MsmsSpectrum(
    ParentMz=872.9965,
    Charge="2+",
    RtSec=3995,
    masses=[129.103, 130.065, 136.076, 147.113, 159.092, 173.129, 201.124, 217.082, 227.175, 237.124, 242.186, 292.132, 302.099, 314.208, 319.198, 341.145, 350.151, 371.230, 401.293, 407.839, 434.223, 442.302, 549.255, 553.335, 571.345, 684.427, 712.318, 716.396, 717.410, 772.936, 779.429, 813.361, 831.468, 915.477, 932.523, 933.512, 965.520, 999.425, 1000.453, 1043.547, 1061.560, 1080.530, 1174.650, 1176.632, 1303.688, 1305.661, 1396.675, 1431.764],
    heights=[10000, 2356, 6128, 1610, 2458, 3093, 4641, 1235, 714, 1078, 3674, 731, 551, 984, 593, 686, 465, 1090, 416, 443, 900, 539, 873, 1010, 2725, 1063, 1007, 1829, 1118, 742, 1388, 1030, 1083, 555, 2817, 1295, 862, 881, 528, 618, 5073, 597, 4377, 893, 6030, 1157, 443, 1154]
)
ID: SILKEIETNTNTLIR
ID confidence: high, 99%
Alternatives: none
Modified residues: none | Elemental formula: C75H133N21O26 | Calculated monoisotopic mass: 1743.9731 Da | Precursor error: +3.1 ppm | Intensity explained: 50% | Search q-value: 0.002 | Species: Plasmodium falciparum
Annotation: 173.129 -> a2, 201.124 -> b2, 227.175 -> int(IL), 242.186 -> int(LK), 314.208 -> b3, 371.230 -> int(LKE), 401.293 -> y3, 442.302 -> b4, 553.335 -> b5-H2O, 571.345 -> b5, 684.427 -> b6, 716.396 -> y12^2, 772.936 -> y13^2, 831.468 -> y7, 932.523 -> y8, 1043.547 -> y9-H2O, 1061.560 -> y9, 1174.650 -> y10, 1303.688 -> y11

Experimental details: Taxonomy: Plasmodium falciparum 3D7. Recorded for this sample: strain: 3D7. Protease: trypsin. Tandem mass spectra were obtained on Q Exactive HF-X by means of HCD fragmentation.